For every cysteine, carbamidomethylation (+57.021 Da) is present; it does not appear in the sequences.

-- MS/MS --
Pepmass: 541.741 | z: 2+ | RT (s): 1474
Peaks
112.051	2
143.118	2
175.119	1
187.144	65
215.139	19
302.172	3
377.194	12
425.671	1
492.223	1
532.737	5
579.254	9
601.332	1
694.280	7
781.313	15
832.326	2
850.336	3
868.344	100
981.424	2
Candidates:
- TLSSDSDW(ox)R - 0.90
PTMs: oxidation on W8; Calculated monoisotopic mass: 1081.4676 Da; Intensity explained: 97%; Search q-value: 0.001; Species: Ferrimicrobium acidiphilum; Order not fixed by the main ion series: none
Ion assignments:
y1+ 175.119
y2+ 377.194
y3+ 492.223
y4+ 579.254
y5+ 694.280
y6+ 781.313
y7+ 868.344
y8+ 981.424
b2+ 215.139
b3+ 302.172
y7-H2O+ 850.336
y7-H2O++ 425.671
a2+ 187.144
precursor-H2O++ 532.737

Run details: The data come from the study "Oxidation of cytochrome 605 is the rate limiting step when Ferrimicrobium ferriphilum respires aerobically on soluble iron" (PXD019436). The sample is from Ferrimicrobium acidiphilum DSM 19497. Experimental condition: strain: DSM 19497; material: cells. The peptides come from proteins digested with trypsin. The spectra come from Orbitrap Fusion, and fragmentation was by HCD.